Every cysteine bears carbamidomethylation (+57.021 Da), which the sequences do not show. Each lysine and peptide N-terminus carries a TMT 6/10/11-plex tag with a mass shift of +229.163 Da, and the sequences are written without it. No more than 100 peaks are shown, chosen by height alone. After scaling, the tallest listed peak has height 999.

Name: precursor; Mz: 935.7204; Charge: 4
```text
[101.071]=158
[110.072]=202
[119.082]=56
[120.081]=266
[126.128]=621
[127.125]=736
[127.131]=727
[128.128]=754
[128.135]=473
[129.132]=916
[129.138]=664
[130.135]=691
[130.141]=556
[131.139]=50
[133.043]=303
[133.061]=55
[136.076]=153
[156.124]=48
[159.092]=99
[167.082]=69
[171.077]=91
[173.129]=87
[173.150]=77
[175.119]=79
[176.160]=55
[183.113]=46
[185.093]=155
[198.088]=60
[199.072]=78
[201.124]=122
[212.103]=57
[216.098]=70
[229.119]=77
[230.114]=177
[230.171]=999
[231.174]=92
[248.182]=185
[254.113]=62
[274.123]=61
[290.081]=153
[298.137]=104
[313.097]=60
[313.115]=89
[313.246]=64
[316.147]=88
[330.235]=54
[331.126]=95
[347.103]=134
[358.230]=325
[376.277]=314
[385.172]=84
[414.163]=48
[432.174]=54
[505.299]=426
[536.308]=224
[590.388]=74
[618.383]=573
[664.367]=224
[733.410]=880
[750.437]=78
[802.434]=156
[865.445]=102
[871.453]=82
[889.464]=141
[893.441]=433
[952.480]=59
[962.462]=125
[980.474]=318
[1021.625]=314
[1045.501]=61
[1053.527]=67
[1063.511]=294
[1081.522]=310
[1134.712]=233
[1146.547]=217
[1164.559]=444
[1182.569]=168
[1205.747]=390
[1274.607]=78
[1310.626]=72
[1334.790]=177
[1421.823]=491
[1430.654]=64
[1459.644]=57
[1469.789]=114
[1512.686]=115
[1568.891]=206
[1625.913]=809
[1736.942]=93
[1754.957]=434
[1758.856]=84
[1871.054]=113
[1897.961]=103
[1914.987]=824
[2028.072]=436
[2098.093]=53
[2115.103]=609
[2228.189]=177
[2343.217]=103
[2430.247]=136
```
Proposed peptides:
1. QFLDCSTTQSDLSLCEGFSEALKQCK - secure
Intensity explained: 87%
Bonds covered: 25 of 25
Protein: Coiled-coil-helix-coiled-coil-helix domain-containing protein 10, mitochondrial (CHCHD10, Q8WYQ3)
Protein's organism: Homo sapiens
Neutral mass: 3738.852 Da
Peak labels:
mz,ion
101.071,immonium Q
120.081,immonium F
126.128,reporter ion
127.125,reporter ion
127.131,reporter ion
128.128,reporter ion
128.135,reporter ion
129.132,reporter ion
129.138,reporter ion
130.135,reporter ion
130.141,reporter ion
131.139,reporter ion
133.043,immonium C(cam)
173.129,LS-28 internal
183.113,LS-18 internal
198.088,QS-18 internal
201.124,LS internal
212.103,TQ-18 internal
216.098,QS internal
229.119,LD internal
230.114,TQ internal
230.171,intact tag
231.174,intact tag M+1
274.123,LC internal
290.081,CE internal
313.115,QSD-18 internal
330.235,a_1
331.126,QSD internal
347.103,CEG internal
358.230,b_1
376.277,y_1
432.174,TQSD internal
505.299,b_2
536.308,y_2
590.388,a_3
618.383,b_3
664.367,y_3
733.410,b_4
865.445,a_5
893.441,b_5
952.480,a_6
962.462,b_6-18
980.474,b_6
1021.625,y_4
1053.527,a_7
1063.511,b_7-18
1081.522,b_7
1134.712,y_5
1164.559,b_8-18
1182.569,b_8
1205.747,y_6
1310.626,b_9
1334.790,y_7
1421.823,y_8
1512.686,b_11
1568.891,y_9
1625.913,y_10
1736.942,y_11-18
1754.957,y_11
1897.961,y_12-17
1914.987,y_12
2028.072,y_13
2098.093,y_14-17
2115.103,y_14
2228.189,y_15
2343.217,y_16
2430.247,y_17

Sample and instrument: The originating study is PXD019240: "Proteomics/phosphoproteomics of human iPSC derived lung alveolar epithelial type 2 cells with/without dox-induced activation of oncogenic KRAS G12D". The sample is from Homo sapiens. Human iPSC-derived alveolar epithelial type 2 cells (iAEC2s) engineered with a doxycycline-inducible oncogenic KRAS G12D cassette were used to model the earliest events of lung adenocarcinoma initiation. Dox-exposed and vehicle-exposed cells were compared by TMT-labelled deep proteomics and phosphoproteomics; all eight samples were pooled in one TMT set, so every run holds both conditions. Conditions of this sample: strain: iPSC line with NKX2-1 GFP and SFTPC tdTomato reporters; material: iPSC-derived alveolar epithelial type 2 cells; genotype: doxycycline-inducible KRAS G12D in AAVS1; extract: whole proteome; tmt mix: doxycycline vs vehicle. Proteolysis: trypsin. The instrument used was Q Exactive HF-X. Fragment m/z values are singly charged equivalents where a charge could be assigned, and as recorded otherwise.